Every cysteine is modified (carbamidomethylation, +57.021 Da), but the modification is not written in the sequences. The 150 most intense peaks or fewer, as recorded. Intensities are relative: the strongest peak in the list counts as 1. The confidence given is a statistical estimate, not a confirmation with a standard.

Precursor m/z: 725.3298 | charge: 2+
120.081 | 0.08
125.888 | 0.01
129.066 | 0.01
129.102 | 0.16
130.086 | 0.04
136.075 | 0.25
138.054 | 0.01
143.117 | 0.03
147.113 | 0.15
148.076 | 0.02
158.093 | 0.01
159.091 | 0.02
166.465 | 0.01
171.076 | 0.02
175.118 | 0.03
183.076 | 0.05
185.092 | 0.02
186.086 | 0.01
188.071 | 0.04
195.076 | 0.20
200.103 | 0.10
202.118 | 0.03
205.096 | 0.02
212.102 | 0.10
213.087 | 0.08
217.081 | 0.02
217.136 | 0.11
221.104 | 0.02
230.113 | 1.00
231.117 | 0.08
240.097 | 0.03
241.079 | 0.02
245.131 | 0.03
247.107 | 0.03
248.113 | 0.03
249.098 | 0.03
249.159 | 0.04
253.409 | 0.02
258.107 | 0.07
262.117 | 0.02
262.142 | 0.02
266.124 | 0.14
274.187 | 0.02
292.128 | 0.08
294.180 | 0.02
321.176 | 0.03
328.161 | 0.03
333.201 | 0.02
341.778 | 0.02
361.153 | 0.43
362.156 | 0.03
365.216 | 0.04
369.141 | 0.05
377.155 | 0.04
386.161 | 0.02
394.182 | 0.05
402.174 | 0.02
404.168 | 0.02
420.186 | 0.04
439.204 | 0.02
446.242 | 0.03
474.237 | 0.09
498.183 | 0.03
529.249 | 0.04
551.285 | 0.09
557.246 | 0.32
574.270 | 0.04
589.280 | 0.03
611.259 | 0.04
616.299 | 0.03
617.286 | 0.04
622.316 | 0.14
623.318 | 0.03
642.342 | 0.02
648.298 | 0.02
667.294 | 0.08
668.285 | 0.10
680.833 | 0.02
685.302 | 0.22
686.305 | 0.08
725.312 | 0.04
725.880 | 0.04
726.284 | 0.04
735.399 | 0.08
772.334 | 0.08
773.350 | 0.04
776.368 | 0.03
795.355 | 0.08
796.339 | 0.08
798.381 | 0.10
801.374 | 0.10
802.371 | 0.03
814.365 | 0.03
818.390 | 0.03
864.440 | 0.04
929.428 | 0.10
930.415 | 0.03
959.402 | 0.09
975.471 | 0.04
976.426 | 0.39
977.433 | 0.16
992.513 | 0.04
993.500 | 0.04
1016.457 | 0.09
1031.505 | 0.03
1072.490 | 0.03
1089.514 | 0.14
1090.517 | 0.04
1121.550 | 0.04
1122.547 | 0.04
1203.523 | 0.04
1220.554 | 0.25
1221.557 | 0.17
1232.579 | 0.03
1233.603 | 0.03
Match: TQMIYQQHQSW
Confidence in the match: very strong
Modified residues: none
Elemental formula: C64H92N18O19S
Precursor error: -3.9 ppm
Share of listed intensity explained: 59%
Bond coverage: 8 of 10
Protein match: Tissue-type plasminogen activator (PLAT, P00750)
Order taken from the database: T1-Q2, Y5-Q6
Fragment matches:
b2 230.113
b3 361.153
y7 976.426
y4 557.246
immonium Y 136.075
y9 1220.554
y5 685.302
y9 isotope 1221.557
y7 isotope 977.433
internal-QH 266.124
y8 1089.514
internal-MI-CO 217.136
y5-NH3 668.285
b2-H2O 212.102
y7-NH3 959.402
b4 474.237
b2-NH3 213.087
y5-H2O 667.294
y6-H2O 795.355
y5 isotope 686.305
y6-NH3 796.339
y2 292.128
b2 isotope 231.117
internal-QQH 394.182
y8 isotope 1090.517
y3 420.186
y9-NH3 1203.523
a2 202.118
y8-NH3 1072.490
b3 isotope 362.156
a4 446.242
internal-MI 245.131
immonium W 159.091
y3-H2O 402.174
y1 205.096

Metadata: In terms of species, the sample is from Homo sapiens. Recorded for this sample: material: conditioned medium (secretome); treatment: hypoxia (1% oxygen); time: 24 h; medium: serum-free DMEM; method: SILAC (heavy R10/K8 and light R0/K0, mixed 1:1); silac mix: bone tropic heavy, parental light. MS2 fragmentation method: HCD.